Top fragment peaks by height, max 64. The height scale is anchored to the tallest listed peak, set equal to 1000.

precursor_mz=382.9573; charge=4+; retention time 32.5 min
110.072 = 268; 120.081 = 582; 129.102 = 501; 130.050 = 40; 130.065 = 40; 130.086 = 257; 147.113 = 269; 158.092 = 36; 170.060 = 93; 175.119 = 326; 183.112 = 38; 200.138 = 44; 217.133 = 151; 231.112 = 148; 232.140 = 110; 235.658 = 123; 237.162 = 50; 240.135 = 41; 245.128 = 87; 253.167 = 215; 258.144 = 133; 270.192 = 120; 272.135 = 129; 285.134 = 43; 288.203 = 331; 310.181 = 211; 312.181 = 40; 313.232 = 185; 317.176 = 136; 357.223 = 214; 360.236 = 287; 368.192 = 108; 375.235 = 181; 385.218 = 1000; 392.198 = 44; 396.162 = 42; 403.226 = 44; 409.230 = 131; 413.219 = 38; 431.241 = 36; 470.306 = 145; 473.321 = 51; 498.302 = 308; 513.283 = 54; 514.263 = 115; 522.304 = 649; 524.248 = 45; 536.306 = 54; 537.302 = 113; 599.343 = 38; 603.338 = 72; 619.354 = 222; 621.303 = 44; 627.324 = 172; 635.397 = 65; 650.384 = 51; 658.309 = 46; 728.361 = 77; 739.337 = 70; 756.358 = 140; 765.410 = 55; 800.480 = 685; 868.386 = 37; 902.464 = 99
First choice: IRDLENLRENEK, probability 99%
PTMs: none; Precursor error: -0.3 ppm; Intensity explained: 36%; Backbone bonds with an ion: 6 of 11; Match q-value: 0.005; Taxon: Apis mellifera; Residues whose order the peaks leave open: I1-R2, N6-N10
Peak identities:
385.218 b3
129.102 y1-H2O
498.302 b4
147.113 y1
130.086 y1-NH3
253.167 b2-NH3
357.223 a3
627.324 b10^2
470.306 a4
258.144 y2-H2O
270.192 b2
514.263 internal RDLE
368.192 b3-NH3
902.464 y7
658.309 y5-NH3
621.303 y10-H2O^2

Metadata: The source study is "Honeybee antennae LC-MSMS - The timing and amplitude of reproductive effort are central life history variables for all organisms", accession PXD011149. Organism of origin: Apis mellifera. Peptides were generated by digestion with trypsin. Tandem mass spectra were obtained on Q Exactive.